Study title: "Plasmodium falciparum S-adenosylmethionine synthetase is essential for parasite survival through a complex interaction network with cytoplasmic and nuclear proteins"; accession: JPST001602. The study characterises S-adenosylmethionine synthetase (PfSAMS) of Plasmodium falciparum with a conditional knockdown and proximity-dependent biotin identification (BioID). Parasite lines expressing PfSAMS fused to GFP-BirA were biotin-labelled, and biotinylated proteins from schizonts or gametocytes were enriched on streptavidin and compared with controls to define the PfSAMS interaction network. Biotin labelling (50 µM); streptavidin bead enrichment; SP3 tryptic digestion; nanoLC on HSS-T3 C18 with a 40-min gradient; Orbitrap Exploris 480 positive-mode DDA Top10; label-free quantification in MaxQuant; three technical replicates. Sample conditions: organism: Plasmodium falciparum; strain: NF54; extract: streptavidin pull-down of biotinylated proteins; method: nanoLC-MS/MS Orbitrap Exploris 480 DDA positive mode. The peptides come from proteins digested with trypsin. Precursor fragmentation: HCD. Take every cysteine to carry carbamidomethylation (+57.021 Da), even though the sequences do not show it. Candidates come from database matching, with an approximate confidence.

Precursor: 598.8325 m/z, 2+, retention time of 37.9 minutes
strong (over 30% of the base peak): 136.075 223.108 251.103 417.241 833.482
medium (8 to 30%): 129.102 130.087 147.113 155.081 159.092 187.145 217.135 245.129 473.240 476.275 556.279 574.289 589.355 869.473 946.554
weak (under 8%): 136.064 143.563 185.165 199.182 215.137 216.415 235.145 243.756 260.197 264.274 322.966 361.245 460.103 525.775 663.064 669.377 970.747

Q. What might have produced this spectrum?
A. SYLPFIDTIK [99%]

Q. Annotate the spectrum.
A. 129.102 -> y1-H2O, 130.087 -> y1-NH3, 136.075 -> immonium Y, 147.113 -> y1, 187.145 -> internal-TI-CO, 215.137 -> internal-TI, 217.135 -> internal-PF-CO, 223.108 -> a2, 245.129 -> internal-PF, 251.103 -> b2, 260.197 -> y2, 361.245 -> y3, 417.241 -> y7++, 473.240 -> internal-PFID, 476.275 -> y4, 574.289 -> internal-PFIDT, 589.355 -> y5, 833.482 -> y7, 946.554 -> y8

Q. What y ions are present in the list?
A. y1, y2, y3, y4, y5, y7 and y8.

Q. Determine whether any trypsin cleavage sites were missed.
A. No missed sites.

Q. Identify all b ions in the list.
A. b2.